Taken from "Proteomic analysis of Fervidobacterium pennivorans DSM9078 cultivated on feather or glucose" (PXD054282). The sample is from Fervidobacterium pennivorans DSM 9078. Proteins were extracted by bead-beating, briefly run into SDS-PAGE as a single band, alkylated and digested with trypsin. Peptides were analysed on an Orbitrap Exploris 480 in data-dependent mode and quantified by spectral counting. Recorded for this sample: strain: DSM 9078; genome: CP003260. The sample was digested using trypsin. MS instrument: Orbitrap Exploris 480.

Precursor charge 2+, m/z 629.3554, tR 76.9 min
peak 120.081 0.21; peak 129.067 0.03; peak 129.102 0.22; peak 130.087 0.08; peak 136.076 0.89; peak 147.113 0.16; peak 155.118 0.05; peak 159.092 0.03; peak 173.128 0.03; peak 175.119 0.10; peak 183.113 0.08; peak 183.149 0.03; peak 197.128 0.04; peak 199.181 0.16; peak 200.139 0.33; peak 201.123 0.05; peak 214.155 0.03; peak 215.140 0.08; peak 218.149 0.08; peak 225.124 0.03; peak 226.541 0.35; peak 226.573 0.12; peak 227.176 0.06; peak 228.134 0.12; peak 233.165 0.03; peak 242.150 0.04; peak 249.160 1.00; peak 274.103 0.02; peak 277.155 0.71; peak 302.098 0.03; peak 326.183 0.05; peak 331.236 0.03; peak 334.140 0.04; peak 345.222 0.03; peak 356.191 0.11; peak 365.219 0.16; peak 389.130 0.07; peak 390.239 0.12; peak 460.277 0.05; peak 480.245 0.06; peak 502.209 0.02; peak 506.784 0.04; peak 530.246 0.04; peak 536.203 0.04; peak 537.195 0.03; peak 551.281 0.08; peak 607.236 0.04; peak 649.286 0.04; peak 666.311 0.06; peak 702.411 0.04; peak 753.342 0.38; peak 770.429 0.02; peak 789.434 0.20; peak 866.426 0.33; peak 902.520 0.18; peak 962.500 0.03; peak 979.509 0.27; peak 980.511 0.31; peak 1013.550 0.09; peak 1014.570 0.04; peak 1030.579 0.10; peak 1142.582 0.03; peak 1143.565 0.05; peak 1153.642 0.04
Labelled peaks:
147.113  y(1)
331.236  y(3)
460.277  y(4)
702.411  y(6)
789.434  y(7)
902.520  y(8)
1030.579  y(9)
228.134  b(2)
356.191  b(3)
129.102  y(1)-H2O
130.087  y(1)-NH3
1013.550  y(9)-NH3
506.784  y(9)-H2O++
980.511  b(9)-H2O
200.139  a(2)
Top candidate: NLQISLEEALK
Chance of being right: 0.95
Alternative assignments: NLQISLEELAK (0.05)
Modified residues: none
Chemical formula: C55H96N14O19
Theoretical neutral mass: 1256.6976 Da
Matched intensity: 24%
Source protein: Transcription termination/antitermination protein NusA (nusA, H9UC04)
Protein positions: 72-82
Measured neutral mass: 1256.696 Da